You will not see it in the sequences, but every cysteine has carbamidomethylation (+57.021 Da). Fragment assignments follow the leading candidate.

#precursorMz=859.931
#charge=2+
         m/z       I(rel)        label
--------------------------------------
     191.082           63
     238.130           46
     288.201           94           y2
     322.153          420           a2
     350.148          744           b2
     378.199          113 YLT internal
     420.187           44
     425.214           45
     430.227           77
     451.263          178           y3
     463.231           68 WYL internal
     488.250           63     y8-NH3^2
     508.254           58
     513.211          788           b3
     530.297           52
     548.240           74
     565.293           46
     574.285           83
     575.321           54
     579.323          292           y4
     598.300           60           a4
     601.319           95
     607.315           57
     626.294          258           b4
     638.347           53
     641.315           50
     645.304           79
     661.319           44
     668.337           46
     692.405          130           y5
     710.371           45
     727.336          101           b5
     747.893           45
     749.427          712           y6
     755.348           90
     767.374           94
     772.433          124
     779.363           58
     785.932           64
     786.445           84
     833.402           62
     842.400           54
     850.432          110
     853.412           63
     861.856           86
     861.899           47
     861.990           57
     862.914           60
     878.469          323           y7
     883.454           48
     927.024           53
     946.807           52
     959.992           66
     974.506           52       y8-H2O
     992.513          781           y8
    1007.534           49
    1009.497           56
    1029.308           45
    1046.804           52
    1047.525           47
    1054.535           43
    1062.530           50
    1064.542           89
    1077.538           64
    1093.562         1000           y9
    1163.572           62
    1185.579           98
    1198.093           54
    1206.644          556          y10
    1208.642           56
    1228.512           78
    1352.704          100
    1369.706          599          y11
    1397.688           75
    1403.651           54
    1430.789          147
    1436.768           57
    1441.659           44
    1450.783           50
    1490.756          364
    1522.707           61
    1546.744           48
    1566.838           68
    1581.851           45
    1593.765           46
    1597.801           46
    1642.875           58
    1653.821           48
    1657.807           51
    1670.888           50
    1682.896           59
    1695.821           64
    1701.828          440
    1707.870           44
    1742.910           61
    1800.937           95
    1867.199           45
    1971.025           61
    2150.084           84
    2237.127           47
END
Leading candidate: YWYLTNEGIQYLR
Estimated confidence: confident
Modified residues: none | Calculated mass: 1717.8464 Da | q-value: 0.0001 | Residues the ladder does not order: Y1-W2, L12-R13

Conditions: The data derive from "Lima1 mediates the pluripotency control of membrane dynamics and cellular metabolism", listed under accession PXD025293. The sample under study is from Mus musculus. Conditions of this sample: treatment: proximity-dependent biotinylation of Lima1 interactors; extract: anti-biotin antibody enrichment of biotinylated peptides. Cleaved with trypsin. The mass spectrometer was timsTOF Pro. Fragment m/z values are singly charged equivalents where a charge could be assigned, and as recorded otherwise.